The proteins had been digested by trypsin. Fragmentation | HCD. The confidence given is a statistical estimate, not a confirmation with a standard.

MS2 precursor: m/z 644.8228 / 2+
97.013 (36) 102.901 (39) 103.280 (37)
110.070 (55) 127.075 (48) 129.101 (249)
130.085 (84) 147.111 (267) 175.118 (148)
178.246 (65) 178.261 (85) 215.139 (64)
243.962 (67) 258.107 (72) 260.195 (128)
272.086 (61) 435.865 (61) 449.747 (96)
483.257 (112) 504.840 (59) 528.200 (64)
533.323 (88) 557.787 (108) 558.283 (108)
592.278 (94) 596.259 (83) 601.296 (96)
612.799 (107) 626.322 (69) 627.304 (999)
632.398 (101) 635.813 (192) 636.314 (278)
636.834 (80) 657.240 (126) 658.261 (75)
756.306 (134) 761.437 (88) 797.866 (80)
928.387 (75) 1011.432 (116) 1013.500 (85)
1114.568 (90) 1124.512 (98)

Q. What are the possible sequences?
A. {"SSTDHEVTATLK": "confident"}

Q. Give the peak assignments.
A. [(636.314, "prec-NH3²⁺"), (147.111, "y1"), (129.101, "y1-H2O"), (635.813, "prec-H2O²⁺"), (756.306, "b7"), (260.195, "y2"), (657.240, "b6"), (1011.432, "b10-H2O"), (557.787, "y10²⁺"), (632.398, "y6"), (1124.512, "b11-H2O"), (449.747, "y8²⁺"), (601.296, "y11²⁺"), (1114.568, "y10"), (761.437, "y7"), (533.323, "y5"), (1013.500, "y9"), (130.085, "y1-NH3"), (928.387, "b9"), (258.107, "b3-H2O"), (528.200, "b5"), (215.139, "internal-TL"), (110.070, "imm H")]